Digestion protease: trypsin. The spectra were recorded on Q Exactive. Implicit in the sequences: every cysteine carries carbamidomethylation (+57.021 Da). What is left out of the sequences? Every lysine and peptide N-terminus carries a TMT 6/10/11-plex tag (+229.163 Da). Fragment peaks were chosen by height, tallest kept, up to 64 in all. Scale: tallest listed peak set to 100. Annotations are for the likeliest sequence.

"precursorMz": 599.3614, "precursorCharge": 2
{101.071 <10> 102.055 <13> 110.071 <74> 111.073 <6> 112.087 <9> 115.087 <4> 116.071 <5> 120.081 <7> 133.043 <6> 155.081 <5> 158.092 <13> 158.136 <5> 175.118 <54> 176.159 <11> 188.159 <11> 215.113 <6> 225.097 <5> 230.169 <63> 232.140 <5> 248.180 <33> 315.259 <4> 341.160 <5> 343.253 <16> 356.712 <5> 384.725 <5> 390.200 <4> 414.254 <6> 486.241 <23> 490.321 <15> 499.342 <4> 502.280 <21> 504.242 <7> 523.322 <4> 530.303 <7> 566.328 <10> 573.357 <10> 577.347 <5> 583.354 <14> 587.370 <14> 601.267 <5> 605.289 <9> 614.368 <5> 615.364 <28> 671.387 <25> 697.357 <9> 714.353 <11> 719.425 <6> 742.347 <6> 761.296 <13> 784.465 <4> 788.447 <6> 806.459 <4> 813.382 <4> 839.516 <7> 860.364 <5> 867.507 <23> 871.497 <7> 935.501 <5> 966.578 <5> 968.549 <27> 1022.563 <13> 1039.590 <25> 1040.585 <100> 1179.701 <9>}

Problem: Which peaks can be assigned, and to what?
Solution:
| m/z | ion |
|---|---|
| 175.118 | y1 +R |
| 583.354 | y5 |
| 867.507 | y8 +GNI |
| 502.280 | b3 +TGN |
| 615.364 | b4 +I |
| 158.092 | y1-NH3 |
| 566.328 | y5-NH3 |
| 587.370 | a4 |
| 112.087 | immonium R-NH3 |
| 230.169 | intact tag |

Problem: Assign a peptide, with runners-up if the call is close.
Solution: TGNIPPLTR
Reliability: 95%

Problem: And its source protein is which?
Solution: Exportin-2 (NEMVEDRAFT_v1g185581, A7S4K7), residues 656 to 664.

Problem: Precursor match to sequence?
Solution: Calc. m/z 599.3613, error +0.2 ppm.

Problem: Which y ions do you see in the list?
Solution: y1, y5 and y8.